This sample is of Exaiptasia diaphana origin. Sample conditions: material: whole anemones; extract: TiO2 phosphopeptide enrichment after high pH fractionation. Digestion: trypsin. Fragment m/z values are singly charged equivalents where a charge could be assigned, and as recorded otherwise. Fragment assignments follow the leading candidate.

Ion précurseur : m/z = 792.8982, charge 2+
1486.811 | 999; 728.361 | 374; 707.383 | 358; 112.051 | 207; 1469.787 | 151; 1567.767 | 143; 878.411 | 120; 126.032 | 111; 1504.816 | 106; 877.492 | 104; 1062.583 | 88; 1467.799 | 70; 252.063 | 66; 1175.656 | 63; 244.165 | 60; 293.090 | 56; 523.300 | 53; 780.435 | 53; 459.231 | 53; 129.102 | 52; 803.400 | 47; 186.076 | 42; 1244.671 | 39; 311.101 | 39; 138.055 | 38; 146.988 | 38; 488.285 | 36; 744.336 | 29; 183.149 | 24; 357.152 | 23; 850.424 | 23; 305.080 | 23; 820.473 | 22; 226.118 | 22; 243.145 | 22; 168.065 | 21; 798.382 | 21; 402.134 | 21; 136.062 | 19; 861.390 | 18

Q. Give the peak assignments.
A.
523.30,y5
707.38,y7
820.47,y8
877.49,y9
1062.58,y11
1175.66,y12
243.15,b2
878.41,b8
1244.67,y13-H3PO4
226.12,b2-NH3
780.44,b8-H3PO4
861.39,b8-NH3
850.42,a8

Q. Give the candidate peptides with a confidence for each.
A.
- KNS(ph)LGQGIPSPGPPR [0.99]

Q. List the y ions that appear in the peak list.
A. y5, y7, y8, y9, y11 and y12.

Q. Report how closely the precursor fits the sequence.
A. Taking 792.8983 as the calculated m/z, the error equals -0.2 ppm.

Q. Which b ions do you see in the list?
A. b2 and b8.

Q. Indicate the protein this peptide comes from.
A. Homeobox domain-containing protein (A0A913YDX1), residues 438 to 452; it is shared, with other genes numbering 5.